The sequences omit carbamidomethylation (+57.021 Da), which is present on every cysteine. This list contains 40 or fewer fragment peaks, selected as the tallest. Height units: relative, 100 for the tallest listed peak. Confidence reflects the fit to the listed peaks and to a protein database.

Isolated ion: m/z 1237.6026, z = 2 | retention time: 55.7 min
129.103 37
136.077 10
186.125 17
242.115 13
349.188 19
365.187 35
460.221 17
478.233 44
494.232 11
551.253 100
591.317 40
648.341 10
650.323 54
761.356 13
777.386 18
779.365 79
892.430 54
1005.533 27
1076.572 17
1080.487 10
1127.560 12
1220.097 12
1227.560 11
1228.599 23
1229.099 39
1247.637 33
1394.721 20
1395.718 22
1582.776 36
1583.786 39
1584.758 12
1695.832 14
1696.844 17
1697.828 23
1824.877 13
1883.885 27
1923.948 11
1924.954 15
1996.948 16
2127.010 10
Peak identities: 365.187 -> y3 | 494.232 -> y4 | 551.253 -> y5 | 650.323 -> y6 | 779.365 -> y7 | 1005.533 -> y9 | 1076.572 -> y10 | 1247.637 -> y12 | 1394.721 -> y13 | 1582.776 -> y15 | 1697.828 -> y16 | 1883.885 -> y18 | 1996.948 -> y19 | 1127.560 -> y21++ | 349.188 -> b3 | 478.233 -> b4 | 591.317 -> b5 | 648.341 -> b6 | 777.386 -> b7 | 1080.487 -> b10 | 1227.560 -> b11 | 1695.832 -> b16 | 1824.877 -> b17 | 1923.948 -> b18 | 129.103 -> y1-H2O | 761.356 -> y7-H2O | 460.221 -> b4-H2O | 1228.599 -> precursor-H2O++ | 1229.099 -> precursor-NH3++ | 186.125 -> internal-GK | 136.077 -> immonium Y | 1395.718 -> y13 M+1 | 1583.786 -> y15 M+1 | 1696.844 -> b16 M+1 | 1924.954 -> b18 M+1
Assignment: YGKELGEDSTFGNALIEVGESMK (near certain, 99%)
PTMs: none | Theoretical neutral mass: 2473.1683 Da | Precursor error: +9.0 ppm | Explained intensity: 90% | Bond coverage: 16 of 22 | Species: Homo sapiens | Observed mass: 2473.191 Da | Order taken from the database: Y1-G2, S9-T10, G12-N13, S21-K23

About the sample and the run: The material is from Homo sapiens. Cleaved with trypsin. These are HCD spectra.